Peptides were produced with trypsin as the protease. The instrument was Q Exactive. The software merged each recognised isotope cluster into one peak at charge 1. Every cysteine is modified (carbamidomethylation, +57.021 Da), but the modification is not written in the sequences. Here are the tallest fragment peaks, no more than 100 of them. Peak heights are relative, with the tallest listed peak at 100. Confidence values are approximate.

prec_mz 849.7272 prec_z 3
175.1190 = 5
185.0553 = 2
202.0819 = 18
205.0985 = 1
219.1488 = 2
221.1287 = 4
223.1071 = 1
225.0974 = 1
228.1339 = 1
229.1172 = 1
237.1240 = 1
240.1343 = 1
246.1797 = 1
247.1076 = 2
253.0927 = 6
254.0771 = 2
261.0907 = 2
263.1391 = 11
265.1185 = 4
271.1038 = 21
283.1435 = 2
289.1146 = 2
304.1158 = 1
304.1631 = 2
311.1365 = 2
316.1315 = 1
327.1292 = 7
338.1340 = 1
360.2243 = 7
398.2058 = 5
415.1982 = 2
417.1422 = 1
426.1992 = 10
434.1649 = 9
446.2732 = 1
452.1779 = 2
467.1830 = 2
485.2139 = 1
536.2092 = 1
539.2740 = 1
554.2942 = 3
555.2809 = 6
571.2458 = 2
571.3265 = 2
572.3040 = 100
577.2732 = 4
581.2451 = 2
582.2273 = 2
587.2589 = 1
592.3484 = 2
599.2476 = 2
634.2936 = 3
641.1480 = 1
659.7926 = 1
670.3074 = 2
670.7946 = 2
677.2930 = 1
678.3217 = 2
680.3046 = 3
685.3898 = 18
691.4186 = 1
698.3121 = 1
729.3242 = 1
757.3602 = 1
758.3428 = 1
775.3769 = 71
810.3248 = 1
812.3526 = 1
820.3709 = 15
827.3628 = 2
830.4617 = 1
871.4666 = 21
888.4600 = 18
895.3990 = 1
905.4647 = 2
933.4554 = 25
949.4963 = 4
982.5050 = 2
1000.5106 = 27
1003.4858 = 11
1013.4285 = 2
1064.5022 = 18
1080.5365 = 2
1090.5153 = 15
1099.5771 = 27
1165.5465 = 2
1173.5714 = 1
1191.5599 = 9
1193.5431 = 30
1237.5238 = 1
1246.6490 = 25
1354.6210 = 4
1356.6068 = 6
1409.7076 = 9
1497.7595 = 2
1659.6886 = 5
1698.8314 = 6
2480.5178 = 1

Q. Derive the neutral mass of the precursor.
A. 2546.160 Da, where the mass equals 3 times (m/z − 1.00728).

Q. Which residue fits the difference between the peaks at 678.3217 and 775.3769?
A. Gap: 97.0552 | Match: proline (P) | Residue mass: 97.0528

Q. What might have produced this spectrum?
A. RYEQGWLMEYTSDLPTCIER (confidence 99%)

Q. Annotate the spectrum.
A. 175.12: y1; 304.12: internal TSD; 304.16: y2; 577.27: b4; 634.29: b5; 678.32: y5; 729.32: b11^2+; 757.36: y6-H2O; 758.34: y6-NH3; 775.38: y6; 820.37: b6; 888.46: y7; 905.46: a7; 933.46: b7; 1003.49: y8; 1064.50: b8; 1090.52: y9; 1165.55: a9; 1173.57: y10-H2O; 1191.56: y10; 1193.54: b9; 1354.62: y11; 1356.61: b10; 1659.69: b13

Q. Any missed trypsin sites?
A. The count is 1, after R1.

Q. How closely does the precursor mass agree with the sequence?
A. Calculated m/z: 849.7263; error: +1.1 ppm.